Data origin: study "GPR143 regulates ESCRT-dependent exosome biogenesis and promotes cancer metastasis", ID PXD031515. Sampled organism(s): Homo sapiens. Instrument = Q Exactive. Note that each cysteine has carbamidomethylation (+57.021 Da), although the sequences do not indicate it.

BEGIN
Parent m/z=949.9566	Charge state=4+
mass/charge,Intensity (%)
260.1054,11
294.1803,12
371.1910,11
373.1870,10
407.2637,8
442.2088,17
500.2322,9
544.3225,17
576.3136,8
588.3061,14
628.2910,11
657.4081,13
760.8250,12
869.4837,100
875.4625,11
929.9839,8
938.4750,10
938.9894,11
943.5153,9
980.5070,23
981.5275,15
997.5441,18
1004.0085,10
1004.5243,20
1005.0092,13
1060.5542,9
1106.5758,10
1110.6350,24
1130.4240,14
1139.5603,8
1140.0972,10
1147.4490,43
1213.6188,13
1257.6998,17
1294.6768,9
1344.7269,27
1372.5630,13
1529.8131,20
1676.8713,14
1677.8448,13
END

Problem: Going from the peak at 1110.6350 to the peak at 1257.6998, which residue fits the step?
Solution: Delta = 147.0648; match: phenylalanine (F) (residue mass 147.0684).

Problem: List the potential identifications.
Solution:
1. GIAEEQM[Oxidation]ENEPQFSAIMQAFGQSFLQPDIHLFK 99%

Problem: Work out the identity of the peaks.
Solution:
260.1054	internal-MQ
294.1803	y2
371.1910	b4
373.1870	internal-PQF
407.2637	y3
500.2322	b5
544.3225	y4
576.3136	internal-PDIHL
628.2910	b6
657.4081	y5
869.4837	y7
997.5441	y8
1004.0085	y17^2
1004.5243	y17^2 13C
1005.0092	y17^2 13C2
1060.5542	y18^2
1110.6350	y9
1130.4240	b10-NH3
1147.4490	b10
1257.6998	y10
1344.7269	y11
1372.5630	b12
1529.8131	y13
1676.8713	y14